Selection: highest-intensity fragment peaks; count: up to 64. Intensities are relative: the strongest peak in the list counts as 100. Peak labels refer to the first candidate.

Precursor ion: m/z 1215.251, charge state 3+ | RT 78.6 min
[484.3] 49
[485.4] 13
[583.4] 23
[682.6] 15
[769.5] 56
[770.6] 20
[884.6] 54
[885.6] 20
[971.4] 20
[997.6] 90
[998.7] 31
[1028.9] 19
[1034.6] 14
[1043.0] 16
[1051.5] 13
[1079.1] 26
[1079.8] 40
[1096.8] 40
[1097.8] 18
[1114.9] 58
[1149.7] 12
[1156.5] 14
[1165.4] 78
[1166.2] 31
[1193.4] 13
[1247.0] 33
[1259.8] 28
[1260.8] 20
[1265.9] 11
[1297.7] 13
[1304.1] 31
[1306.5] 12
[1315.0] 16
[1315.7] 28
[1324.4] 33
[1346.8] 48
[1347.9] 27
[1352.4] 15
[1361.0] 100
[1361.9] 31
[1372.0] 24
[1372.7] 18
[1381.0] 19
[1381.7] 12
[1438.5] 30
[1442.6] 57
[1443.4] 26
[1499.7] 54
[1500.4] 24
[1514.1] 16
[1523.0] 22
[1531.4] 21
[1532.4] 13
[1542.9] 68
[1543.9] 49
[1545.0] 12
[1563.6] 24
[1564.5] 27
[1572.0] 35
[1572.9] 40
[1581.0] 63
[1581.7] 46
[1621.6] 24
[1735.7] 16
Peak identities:
y4 484.3
y5 583.4
y6 682.6
y7 769.5
y8 884.6
y9 997.6
y10 1096.8
y11 1259.8
y12 1346.8
y14 1542.9
y17²⁺ 971.4
y18²⁺ 1028.9
y19²⁺ 1079.1
y20²⁺ 1114.9
y21²⁺ 1165.4
y22²⁺ 1247.0
y23²⁺ 1304.1
y24²⁺ 1361.0
y25²⁺ 1442.6
y26²⁺ 1499.7
y28²⁺ 1621.6
b18²⁺ 1051.5
b20²⁺ 1149.7
b21²⁺ 1193.4
b23²⁺ 1324.4
b24²⁺ 1381.0
b25²⁺ 1438.5
b27²⁺ 1531.4
b28²⁺ 1581.0
b28-H2O²⁺ 1572.0
y4 13C 485.4
y7 13C 770.6
y8 13C 885.6
y9 13C 998.7
y10 13C 1097.8
y11 13C 1260.8
y12 13C 1347.9
y14 13C 1543.9
Putative IDs:
#1 GDTEDENYNNYTATDRIEPVSYVIDSVVPVIR (prob. 0.99)
Elemental formula: C158H243N41O58
Monoisotopic mass: 3642.7326 Da
Explained intensity: 72%
Bond coverage: 21 of 31
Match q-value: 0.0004
Taxon: Butyrivibrio fibrisolvens
Measured neutral mass: 3642.731 Da

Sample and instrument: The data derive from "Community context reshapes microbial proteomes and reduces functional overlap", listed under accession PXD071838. The digest was prepared with trypsin. Fragmentation | CID. Fragments were measured at unit resolution, so match them within 0.5 m/z.